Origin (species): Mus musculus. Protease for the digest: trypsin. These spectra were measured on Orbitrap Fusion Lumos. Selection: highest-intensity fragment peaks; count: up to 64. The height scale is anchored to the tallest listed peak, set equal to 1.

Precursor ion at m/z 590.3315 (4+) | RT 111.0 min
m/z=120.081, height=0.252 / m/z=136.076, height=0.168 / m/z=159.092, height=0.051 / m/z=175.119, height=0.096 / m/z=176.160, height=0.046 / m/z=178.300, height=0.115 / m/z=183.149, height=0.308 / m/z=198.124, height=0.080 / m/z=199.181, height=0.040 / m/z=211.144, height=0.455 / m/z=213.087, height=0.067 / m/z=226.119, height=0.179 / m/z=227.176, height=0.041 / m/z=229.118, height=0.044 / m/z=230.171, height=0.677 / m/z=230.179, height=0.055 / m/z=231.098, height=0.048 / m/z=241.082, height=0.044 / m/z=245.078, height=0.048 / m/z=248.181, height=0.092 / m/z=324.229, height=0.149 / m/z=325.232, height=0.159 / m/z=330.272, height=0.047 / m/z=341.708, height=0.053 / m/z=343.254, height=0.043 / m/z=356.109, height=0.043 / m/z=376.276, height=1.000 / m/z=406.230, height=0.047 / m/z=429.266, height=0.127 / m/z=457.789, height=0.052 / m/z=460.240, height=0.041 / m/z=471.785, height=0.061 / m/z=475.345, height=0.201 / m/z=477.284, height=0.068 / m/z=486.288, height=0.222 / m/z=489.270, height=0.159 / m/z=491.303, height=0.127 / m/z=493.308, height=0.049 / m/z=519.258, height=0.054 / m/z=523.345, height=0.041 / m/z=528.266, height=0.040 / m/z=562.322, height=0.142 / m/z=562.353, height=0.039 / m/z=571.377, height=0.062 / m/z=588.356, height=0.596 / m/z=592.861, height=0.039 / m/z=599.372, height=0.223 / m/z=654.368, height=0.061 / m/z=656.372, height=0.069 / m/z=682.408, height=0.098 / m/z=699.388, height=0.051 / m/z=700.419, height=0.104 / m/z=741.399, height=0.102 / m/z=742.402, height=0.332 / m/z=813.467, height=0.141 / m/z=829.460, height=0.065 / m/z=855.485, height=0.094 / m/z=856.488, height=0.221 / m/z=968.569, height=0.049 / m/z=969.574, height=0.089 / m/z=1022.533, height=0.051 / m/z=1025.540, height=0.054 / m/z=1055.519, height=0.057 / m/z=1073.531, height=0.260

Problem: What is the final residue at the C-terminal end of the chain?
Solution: K, lysine.

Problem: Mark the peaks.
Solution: 376.28 y1, 491.30 y2, 588.36 y3, 813.47 y5, 429.27 b2, 486.29 b3, 599.37 b4, 700.42 b5, 829.46 b6, 1073.53 b8, 699.39 y4-NH3, 682.41 b5-H2O, 1055.52 b8-H2O, 571.38 a4, 120.08 imm(F), 230.17 tag ion

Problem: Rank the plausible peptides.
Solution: [+229.1629]-AQGLTEEDIVFLPQPDK[+229.1629]
Confidence: almost certain
Other candidates: none

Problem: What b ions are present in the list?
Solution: b2, b3, b4, b5, b6 and b8.

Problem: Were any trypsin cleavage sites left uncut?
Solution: Zero missed sites.

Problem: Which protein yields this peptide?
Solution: Prostaglandin-H2 D-isomerase (Ptgds, O09114), residues 169 to 185.